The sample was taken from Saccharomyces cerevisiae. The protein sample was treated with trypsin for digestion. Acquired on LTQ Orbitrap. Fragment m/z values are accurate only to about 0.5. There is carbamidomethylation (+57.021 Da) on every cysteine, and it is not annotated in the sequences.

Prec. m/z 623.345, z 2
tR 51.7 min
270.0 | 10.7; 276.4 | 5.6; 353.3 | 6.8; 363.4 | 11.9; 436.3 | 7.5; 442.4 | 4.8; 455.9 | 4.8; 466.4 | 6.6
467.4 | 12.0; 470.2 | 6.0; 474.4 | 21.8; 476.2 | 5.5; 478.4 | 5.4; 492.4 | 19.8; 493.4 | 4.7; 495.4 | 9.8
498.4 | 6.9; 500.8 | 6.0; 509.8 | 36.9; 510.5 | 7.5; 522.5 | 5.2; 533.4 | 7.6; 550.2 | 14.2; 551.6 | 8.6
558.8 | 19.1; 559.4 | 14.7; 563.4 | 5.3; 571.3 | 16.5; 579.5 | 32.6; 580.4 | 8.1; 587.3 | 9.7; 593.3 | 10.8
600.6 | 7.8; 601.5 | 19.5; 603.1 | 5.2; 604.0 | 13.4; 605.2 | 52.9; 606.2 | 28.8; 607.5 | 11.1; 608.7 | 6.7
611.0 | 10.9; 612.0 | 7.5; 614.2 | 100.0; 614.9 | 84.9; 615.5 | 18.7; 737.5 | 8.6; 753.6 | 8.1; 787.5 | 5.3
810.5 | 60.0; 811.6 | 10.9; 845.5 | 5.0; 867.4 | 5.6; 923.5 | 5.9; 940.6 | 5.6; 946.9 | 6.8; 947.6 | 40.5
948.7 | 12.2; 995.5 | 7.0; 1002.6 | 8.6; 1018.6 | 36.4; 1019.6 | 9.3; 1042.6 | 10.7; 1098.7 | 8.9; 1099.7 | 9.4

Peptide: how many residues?
It contains 11 residues.

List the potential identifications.
NIAHGPFWLGK[Label:13C(6)], 0.99

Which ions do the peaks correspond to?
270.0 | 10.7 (?); 276.4 | 5.6 (?); 353.3 | 6.8 (?); 363.4 | 11.9 (?); 436.3 | 7.5 (b4); 442.4 | 4.8 (?); 455.9 | 4.8 (?); 466.4 | 6.6 (?)
467.4 | 12.0 (?); 470.2 | 6.0 (?); 474.4 | 21.8 (y8++); 476.2 | 5.5 (b5-NH3); 478.4 | 5.4 (?); 492.4 | 19.8 (?); 493.4 | 4.7 (?); 495.4 | 9.8 (?)
498.4 | 6.9 (?); 500.8 | 6.0 (?); 509.8 | 36.9 (y9++); 510.5 | 7.5 (?); 522.5 | 5.2 (?); 533.4 | 7.6 (?); 550.2 | 14.2 (?); 551.6 | 8.6 (?)
558.8 | 19.1 (?); 559.4 | 14.7 (?); 563.4 | 5.3 (?); 571.3 | 16.5 (?); 579.5 | 32.6 (?); 580.4 | 8.1 (?); 587.3 | 9.7 (?); 593.3 | 10.8 (?)
600.6 | 7.8 (?); 601.5 | 19.5 (?); 603.1 | 5.2 (?); 604.0 | 13.4 (?); 605.2 | 52.9 (?); 606.2 | 28.8 (?); 607.5 | 11.1 (?); 608.7 | 6.7 (?)
611.0 | 10.9 (?); 612.0 | 7.5 (?); 614.2 | 100.0 (precursor-H2O++); 614.9 | 84.9 (?); 615.5 | 18.7 (?); 737.5 | 8.6 (b7); 753.6 | 8.1 (y6); 787.5 | 5.3 (?)
810.5 | 60.0 (y7); 811.6 | 10.9 (y7 M+1); 845.5 | 5.0 (?); 867.4 | 5.6 (?); 923.5 | 5.9 (b8); 940.6 | 5.6 (?); 946.9 | 6.8 (?); 947.6 | 40.5 (y8)
948.7 | 12.2 (y8 M+1); 995.5 | 7.0 (?); 1002.6 | 8.6 (?); 1018.6 | 36.4 (y9); 1019.6 | 9.3 (y9 M+1); 1042.6 | 10.7 (?); 1098.7 | 8.9 (?); 1099.7 | 9.4 (?)